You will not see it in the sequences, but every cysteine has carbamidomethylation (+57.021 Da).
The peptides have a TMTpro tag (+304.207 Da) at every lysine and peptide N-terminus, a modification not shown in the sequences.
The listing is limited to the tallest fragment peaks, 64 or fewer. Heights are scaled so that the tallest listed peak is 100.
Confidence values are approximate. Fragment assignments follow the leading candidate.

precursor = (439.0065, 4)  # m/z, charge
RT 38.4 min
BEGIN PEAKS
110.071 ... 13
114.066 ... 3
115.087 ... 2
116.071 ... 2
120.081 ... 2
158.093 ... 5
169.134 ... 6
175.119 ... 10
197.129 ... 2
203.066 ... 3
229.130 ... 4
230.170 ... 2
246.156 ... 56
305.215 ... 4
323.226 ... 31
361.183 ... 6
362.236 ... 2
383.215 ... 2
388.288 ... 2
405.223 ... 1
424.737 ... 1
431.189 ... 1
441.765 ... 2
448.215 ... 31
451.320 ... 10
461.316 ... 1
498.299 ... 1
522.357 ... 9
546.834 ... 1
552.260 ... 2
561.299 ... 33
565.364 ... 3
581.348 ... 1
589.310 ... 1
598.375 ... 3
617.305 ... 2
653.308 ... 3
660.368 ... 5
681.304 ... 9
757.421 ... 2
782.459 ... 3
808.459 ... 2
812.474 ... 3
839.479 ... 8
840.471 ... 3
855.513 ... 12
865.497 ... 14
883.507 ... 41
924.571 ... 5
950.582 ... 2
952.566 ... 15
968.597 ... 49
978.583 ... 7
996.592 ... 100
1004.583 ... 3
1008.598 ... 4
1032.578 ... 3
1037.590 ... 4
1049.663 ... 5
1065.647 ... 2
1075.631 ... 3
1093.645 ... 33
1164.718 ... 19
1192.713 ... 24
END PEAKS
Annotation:
  175.12 y(1) +R
  246.16 y(2) +A
  361.18 y(3) +D
  448.22 y(4) +S
  561.30 y(5) +I
  660.37 y(6) +V
  757.42 y(7) +P
  461.32 b(1) +R
  598.38 b(2) +H
  782.46 b(4) +PS
  883.51 b(5) +T
  996.59 b(6) +L
  1093.65 b(7) +P
  1192.71 b(8) +V
  158.09 y(1)-NH3
  229.13 y(2)-NH3
  431.19 y(4)-NH3
  581.35 b(2)-NH3
  865.50 b(5)-H2O
  978.58 b(6)-H2O
  1075.63 b(7)-H2O
  855.51 a(5)
  968.60 a(6)
  1065.65 a(7)
  1164.72 a(8)
  169.13 internal-PV-CO
  197.13 internal-PV
  203.07 internal-SD
  110.07 Imm-H
  305.22 intact tag
Rank 1: RHPSTLPVISDAR
Posterior probability: 99%
Modifications: only the fixed ones
Theoretical neutral mass: 1751.9967 Da
Explained intensity: 77%
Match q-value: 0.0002
Order not shown by the fragments: P3-S4

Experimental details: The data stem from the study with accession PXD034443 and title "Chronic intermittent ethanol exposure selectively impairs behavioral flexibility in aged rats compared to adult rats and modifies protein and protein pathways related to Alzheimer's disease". The sample under study is from Rattus norvegicus. The sample: material: hippocampus; time: young adult (8 weeks old at start); tmt mix: ethanol gavage and water gavage rats; fraction: 3. Proteins were digested with trypsin. Instrument = Q Exactive HF.